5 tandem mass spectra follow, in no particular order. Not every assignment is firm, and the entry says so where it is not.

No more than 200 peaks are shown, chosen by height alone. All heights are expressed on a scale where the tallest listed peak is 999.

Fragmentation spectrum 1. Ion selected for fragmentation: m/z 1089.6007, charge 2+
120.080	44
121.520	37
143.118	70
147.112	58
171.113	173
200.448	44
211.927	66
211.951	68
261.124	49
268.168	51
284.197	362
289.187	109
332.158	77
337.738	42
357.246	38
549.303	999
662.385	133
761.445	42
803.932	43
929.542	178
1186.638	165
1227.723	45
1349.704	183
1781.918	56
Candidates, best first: no confident match

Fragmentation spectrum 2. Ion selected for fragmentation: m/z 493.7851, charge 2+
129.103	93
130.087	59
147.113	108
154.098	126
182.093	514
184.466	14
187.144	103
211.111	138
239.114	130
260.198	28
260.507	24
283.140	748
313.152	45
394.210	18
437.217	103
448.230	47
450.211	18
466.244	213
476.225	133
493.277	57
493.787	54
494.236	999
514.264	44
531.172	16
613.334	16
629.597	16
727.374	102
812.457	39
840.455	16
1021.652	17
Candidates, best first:
#1 RVEEVNIK (confidence 80%)
Fragment assignments: 129.10 y1-H2O, 130.09 y1-NH3, 147.11 y1, 260.20 y2, 493.79 precursor^2, 514.26 b4, 613.33 b5, 727.37 b6, 812.46 y7-H2O, 840.46 b7

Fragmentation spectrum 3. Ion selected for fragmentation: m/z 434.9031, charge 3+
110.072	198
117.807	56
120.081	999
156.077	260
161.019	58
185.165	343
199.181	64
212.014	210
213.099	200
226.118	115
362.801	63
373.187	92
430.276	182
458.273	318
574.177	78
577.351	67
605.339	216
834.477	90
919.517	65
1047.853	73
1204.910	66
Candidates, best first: no confident match

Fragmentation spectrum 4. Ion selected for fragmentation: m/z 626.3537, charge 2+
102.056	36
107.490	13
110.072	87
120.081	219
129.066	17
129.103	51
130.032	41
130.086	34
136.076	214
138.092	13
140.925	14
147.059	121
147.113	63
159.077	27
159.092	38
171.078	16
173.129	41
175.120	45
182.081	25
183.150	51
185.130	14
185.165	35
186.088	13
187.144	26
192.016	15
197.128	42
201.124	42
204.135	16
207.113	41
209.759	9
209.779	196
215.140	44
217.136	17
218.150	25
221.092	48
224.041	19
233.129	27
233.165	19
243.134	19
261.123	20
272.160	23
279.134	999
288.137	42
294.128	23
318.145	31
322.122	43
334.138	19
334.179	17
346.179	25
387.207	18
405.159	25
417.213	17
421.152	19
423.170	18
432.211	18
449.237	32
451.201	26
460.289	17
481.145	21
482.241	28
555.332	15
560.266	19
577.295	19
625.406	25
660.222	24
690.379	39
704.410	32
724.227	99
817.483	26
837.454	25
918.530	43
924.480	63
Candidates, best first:
#1 YGLTIMIELAK (confidence 85%)
Molecular formula: C58H98N12O16S; Source protein: HTH-type transcriptional regulator CymR (cymR, O34527); Residues the ladder does not order: Y1-G2, M6-L9
Fragment assignments: 102.06 imm(E), 129.10 y1-H2O, 130.09 y1-NH3, 136.08 imm(Y), 147.11 y1, 201.12 y2-NH3, 218.15 y2, 221.09 b2, 334.18 b3, 417.21 b4-H2O, 704.41 y6, 817.48 y7, 918.53 y8

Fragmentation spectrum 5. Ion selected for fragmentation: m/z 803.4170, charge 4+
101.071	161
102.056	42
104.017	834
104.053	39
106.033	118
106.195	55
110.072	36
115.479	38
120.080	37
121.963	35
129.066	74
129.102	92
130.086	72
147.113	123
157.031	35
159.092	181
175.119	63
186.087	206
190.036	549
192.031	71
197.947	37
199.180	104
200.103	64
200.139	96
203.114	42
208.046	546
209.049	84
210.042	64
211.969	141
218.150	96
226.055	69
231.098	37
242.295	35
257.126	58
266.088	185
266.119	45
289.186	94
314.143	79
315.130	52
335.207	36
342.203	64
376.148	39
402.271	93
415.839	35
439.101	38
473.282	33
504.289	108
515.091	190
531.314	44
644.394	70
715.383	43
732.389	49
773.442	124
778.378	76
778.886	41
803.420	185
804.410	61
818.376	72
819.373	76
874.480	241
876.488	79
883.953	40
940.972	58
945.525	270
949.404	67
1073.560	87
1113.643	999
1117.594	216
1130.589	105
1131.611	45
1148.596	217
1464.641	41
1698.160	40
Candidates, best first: unknown

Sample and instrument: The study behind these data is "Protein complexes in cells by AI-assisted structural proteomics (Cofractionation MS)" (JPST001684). Taxon: Bacillus subtilis subsp. subtilis str. 168. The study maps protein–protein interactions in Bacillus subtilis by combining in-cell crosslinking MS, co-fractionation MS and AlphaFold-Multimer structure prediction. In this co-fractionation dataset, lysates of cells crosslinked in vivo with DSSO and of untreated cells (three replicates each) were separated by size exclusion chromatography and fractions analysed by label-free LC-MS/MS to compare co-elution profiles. The digesting enzyme was trypsin. Mass spectrometer used: Q Exactive.